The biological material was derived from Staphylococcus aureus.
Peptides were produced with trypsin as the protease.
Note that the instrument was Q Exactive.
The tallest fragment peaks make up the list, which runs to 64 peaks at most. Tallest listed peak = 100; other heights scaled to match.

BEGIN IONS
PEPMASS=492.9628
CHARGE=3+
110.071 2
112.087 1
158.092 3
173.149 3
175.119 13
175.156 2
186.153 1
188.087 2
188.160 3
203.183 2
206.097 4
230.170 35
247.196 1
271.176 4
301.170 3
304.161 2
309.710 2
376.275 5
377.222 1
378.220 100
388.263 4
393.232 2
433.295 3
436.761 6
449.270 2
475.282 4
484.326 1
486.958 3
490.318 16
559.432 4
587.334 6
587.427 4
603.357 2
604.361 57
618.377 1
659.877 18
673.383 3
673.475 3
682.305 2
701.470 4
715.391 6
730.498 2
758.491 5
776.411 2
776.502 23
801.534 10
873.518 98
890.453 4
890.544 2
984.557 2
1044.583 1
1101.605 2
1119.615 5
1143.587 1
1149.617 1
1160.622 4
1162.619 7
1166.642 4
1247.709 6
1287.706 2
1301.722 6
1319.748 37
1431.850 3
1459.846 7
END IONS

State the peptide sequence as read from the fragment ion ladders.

The precursor is at m/z 492.9628, its charge is 3+, and its neutral mass is 1475.867 Da.

For the y series, read from the C-terminus and start from water plus a proton (19.018):
y1 376.275: +357.257 = K(+229.16)
y2 433.295: +57.020 = G
y3 490.318: +57.023 = G
y4 604.361: +114.043 = N
y6 776.411: +172.050 = possibly D + G
y7 890.453: +114.042 = N
What is left from the last y ion to MH+: 586.42 = K(+229.16) with the terminal +229.16

b-ion ladder, read starting at the N-terminus, from a single proton (1.007):
b1 587.427: +586.420 = K(+229.16) with the terminal +229.16
b2 701.470: +114.043 = N
b3 758.491: +57.021 = G
b4 873.518: +115.027 = possibly D
b6 1044.583: +171.065 = possibly G + N
b7 1101.605: +57.022 = G
From the final b ion to the whole peptide (MH+ minus water): 357.26 = K(+229.16)

Together the steps give [TMT6plex]-K[TMT6plex]NG[115.027]NGGK[TMT6plex], with each open stretch written as its mass.

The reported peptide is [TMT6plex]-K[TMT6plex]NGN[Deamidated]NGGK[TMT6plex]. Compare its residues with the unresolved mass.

- N[Deamidated]: calculated 115.027, observed 115.027
Whole peptide: calculated 1475.866 Da, measured 1475.867.

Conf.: near certain, 99%
Interpreted peaks:
cleaved tag	230.170
y1	376.275
y2	433.295
prec-H2O^3	486.958
y3	490.318
a1	559.432
y4-NH3	587.334
b1	587.427
y4	604.361
a2	673.475
b2	701.470
a3	730.498
b3	758.491
y6	776.411
b4	873.518
y7	890.453
b6	1044.583
b7	1101.605